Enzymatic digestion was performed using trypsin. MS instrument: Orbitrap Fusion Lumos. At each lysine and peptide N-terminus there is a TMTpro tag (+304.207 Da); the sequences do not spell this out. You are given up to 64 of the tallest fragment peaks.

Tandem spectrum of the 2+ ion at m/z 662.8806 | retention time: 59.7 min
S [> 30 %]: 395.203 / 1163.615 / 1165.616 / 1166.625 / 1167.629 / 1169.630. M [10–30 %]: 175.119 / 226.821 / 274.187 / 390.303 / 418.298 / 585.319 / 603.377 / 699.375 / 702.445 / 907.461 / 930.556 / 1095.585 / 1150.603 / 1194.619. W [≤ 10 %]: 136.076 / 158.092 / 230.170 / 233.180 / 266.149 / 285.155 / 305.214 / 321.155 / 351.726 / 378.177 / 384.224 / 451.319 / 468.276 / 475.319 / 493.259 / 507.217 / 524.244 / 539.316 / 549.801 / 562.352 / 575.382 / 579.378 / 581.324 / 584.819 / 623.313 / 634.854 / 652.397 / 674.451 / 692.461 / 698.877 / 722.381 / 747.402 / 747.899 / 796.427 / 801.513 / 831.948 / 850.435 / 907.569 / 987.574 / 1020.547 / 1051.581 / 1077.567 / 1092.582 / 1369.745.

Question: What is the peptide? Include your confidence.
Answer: IGQVVEGYR
Confidence: 99%
Alternative assignments: none close

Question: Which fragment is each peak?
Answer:
175.119 → y1
395.203 → y3
524.244 → y4
623.313 → y5
722.381 → y6
850.435 → y7
907.461 → y8
418.298 → b1
475.319 → b2
603.377 → b3
702.445 → b4
801.513 → b5
930.556 → b6
987.574 → b7
158.092 → y1-NH3
321.155 → y2-NH3
378.177 → y3-NH3
507.217 → y4-NH3
390.303 → a1
575.382 → a3
674.451 → a4
285.155 → internal GQV
384.224 → internal GQVV
136.076 → immonium Y
305.214 → tag ion